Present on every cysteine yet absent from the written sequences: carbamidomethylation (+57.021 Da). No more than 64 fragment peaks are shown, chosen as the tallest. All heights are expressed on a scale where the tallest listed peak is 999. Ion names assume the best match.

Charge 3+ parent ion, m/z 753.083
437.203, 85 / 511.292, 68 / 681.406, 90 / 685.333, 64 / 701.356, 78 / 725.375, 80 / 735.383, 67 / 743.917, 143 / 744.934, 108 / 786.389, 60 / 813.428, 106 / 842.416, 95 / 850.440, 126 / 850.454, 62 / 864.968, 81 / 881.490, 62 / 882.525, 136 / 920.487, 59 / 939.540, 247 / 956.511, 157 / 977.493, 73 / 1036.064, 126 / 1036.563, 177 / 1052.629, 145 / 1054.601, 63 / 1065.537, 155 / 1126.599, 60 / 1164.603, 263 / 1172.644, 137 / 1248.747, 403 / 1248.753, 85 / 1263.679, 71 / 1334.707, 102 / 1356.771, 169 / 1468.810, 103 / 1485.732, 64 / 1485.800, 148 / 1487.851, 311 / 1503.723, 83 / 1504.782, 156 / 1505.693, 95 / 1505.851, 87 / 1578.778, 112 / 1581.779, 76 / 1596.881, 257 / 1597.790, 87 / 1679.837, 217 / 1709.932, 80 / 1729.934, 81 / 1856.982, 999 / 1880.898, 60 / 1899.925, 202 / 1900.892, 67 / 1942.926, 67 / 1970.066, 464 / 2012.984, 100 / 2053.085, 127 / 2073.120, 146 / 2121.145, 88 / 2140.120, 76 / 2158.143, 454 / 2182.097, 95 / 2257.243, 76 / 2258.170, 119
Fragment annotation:
y6+: 681.406
b16-H2O++: 864.968
y8+: 881.490
y16-NH3++: 920.487
y18++: 1036.064
y18++ isotope: 1036.563
y10+: 1172.644
y12+: 1356.771
y13+: 1485.800
y15-H2O+: 1709.932
y16+: 1856.982
y17+: 1970.066
y18-H2O+: 2053.085
y19-H2O+: 2140.120
y19+: 2158.143
Top hit: VSTIEELEALYKEAGIHNIK, firm
Mods: none
Molecular formula: C101H165N25O33
Calculated mass: 2256.2002 Da
Share of listed intensity explained: 36%
Bond coverage: 9 of 19
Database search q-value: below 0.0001
Residues the ladder does not order: E5-L7, A9-L10, Y11-K12, E13-A14, G15-K20

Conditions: Sampled organism(s): Chryseobacterium nematophagum. The sample: material: culture supernatant (secreted proteins); time: overnight culture; extract: TCA precipitation. Cleavage enzyme: trypsin. MS used: timsTOF HT.